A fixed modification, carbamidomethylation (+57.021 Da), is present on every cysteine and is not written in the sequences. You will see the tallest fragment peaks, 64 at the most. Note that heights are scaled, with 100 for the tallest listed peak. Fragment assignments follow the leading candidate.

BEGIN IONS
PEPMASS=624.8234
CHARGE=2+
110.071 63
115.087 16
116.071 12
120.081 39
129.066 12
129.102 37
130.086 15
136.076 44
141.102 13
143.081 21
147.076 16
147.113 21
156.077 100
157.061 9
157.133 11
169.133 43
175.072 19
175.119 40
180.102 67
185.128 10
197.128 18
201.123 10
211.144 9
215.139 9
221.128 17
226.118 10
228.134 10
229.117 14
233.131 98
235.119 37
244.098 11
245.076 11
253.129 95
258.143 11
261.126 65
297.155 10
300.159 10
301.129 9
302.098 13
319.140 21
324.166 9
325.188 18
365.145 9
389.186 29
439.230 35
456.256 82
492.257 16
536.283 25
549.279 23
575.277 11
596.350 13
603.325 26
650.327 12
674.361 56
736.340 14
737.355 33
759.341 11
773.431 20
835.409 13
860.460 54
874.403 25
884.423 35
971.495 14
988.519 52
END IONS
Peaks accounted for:
120.081 immonium F
175.119 y1
197.128 b2-CH4SO
233.131 a2
258.143 SVA internal
261.126 b2
325.188 b3-CH4SO
389.186 b3
439.230 y4-NH3
456.256 y4
603.325 y5
674.361 y6
773.431 y7
860.460 y8
971.495 y9-NH3
988.519 y9
Rank 1: M[Oxidation]IQSVAFPPSR (0.99)
Elemental formula: C55H89N15O16S
Theoretical neutral mass: 1247.6332 Da
Intensity explained: 38%
Bond coverage: 7 of 10

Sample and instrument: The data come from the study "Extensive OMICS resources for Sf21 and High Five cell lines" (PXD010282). Species listed for the study: Spodoptera frugiperda and Trichoplusia ni. Sample conditions: strain: Sf21; material: cells; extract: tryptic peptides, high pH reversed-phase prefractionated; method: MaxQuant Andromeda peak list, HCD FTMS. Cleaved with trypsin. The peak lists were processed by MaxQuant, which moves fragments of known charge to their 1+ m/z.